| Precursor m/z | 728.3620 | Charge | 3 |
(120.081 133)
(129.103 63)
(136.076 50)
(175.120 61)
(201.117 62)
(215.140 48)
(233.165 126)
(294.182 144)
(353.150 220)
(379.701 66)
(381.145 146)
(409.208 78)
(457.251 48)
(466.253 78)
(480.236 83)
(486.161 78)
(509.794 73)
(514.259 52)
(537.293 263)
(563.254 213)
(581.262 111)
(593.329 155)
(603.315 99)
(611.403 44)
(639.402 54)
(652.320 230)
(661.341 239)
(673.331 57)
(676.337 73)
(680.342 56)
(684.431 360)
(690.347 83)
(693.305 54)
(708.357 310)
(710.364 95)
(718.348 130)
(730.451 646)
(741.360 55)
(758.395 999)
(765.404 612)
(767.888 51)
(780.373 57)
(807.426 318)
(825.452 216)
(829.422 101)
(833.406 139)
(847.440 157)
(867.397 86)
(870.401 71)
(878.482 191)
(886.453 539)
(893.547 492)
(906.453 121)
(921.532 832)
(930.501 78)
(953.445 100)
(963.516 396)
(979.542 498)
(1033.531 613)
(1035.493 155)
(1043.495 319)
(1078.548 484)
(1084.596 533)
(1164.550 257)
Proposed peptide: LFQEMDVNKDGVVDLADFK 99%
Molecular formula: C97H151N23O32S
Error: +1.2 ppm
Bonds covered: 12 of 18
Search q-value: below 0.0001
Protein's organism: Toxoplasma gondii
Explained peaks:
y10 1078.548
y9 963.516
y7 807.426
y6 708.357
y12-NH3(2+) 652.320
y5 593.329
y18(2+) 1035.493
y2 294.182
y15(2+) 833.406
imm. F 120.081
a2 233.165
y17-NH3(2+) 953.445
y13(2+) 710.364
y4 480.236
y6-H2O 690.347
y3 409.208
y1-H2O 129.103
y14(2+) 767.888

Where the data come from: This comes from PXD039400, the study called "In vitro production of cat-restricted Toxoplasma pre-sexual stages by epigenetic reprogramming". Species listed for the study: Homo sapiens and Toxoplasma gondii RH. The protein sample was treated with trypsin for digestion. Note that the instrument was Q Exactive HF.